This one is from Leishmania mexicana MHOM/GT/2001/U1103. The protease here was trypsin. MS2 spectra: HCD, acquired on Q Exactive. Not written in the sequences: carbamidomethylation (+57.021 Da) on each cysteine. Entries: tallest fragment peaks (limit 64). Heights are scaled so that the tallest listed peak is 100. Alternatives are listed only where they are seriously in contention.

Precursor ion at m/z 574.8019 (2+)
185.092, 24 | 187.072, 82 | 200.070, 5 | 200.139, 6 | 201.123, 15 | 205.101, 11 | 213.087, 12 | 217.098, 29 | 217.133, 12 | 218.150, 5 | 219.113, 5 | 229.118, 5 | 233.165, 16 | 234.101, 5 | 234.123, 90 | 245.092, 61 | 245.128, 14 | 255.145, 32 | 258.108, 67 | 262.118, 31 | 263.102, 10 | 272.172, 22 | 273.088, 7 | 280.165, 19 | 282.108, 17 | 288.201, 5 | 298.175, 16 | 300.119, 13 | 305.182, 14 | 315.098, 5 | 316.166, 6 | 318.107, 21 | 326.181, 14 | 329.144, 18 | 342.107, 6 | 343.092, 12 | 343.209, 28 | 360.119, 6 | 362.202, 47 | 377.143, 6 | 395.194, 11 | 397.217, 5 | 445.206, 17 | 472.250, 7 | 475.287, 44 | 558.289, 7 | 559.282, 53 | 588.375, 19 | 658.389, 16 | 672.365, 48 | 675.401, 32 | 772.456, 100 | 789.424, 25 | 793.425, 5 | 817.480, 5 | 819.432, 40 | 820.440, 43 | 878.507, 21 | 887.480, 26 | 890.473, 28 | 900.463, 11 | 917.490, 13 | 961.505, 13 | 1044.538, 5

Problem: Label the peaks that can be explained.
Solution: 772.456 y8, 234.123 a2, 245.092 b2-NH3, 362.202 y4, 475.287 y5, 675.401 y7, 262.118 b2, 887.480 y9, 588.375 y6, 280.165 int. PSI-H2O, 282.108 int. DPS-H2O, 298.175 int. PSI, 201.123 y2-NH3, 305.182 y3, 300.119 int. DPS, 200.139 y2-H2O, 360.119 b3-NH3, 377.143 b3, 218.150 y2

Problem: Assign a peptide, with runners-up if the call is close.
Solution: NFDPSILGSAK
Confidence: 0.99

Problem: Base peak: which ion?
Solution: m/z 772.456 represents y8, namely the last 8 residues (PSILGSAK), charge 1+.